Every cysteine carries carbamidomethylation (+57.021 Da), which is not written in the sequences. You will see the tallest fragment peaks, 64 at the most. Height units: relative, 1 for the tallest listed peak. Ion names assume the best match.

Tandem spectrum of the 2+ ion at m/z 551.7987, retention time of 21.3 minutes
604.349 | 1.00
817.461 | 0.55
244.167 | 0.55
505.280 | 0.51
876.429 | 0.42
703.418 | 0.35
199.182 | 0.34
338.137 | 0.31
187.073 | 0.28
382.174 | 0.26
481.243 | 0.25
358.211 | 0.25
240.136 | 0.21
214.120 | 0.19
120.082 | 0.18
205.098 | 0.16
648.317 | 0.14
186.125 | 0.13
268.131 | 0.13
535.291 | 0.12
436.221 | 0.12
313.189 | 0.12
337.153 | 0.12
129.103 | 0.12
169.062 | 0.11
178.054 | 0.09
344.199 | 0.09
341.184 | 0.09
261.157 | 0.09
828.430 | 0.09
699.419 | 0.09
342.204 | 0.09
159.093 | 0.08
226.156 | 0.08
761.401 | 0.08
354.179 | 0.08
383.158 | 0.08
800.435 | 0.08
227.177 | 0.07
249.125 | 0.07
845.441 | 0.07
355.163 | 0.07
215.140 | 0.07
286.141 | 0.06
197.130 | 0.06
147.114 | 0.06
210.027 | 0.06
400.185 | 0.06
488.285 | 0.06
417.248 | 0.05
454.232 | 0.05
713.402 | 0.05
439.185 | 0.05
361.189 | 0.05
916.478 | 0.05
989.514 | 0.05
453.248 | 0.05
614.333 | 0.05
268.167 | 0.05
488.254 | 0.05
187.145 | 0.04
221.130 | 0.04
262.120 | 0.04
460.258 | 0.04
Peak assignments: imm. F at 120.08, y1-H2O at 129.10, y1 at 147.11, b2-H2O at 169.06, int(VN-CO) at 186.13, b2 at 187.07, int(VN) at 214.12, y2-H2O at 226.16, y2 at 244.17, int(FN) at 262.12, b3-H2O at 268.13, b3 at 286.14, int(VNV) at 313.19, y3-NH3 at 341.18, y3 at 358.21, int(VFN) at 361.19, b4-H2O at 382.17, b4-NH3 at 383.16, b4 at 400.19, int(NVVF) at 460.26, b5-H2O at 481.24, y4-NH3 at 488.25, y4 at 505.28, y5 at 604.35, y6 at 703.42, y7-NH3 at 800.44, y7 at 817.46
Peptide call: EGVNVVFNPK
Certainty: secure, 99%
Modifications: none
Calculated mass: 1101.5819 Da
Intensity explained: 60%
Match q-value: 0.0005
Order not shown by the fragments: E1-G2

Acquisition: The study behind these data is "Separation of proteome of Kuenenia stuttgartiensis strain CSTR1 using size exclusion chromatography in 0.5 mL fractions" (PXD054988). The sample was obtained from Candidatus Kuenenia stuttgartensis. Recorded for this sample: run type: fraction series; strain: CSTR1; material: cell extract; extract: size exclusion fraction F17 (0.5 mL); fraction: F17. The sample was digested using trypsin. Mass spectrometer: Orbitrap Fusion. Fragmentation method: HCD.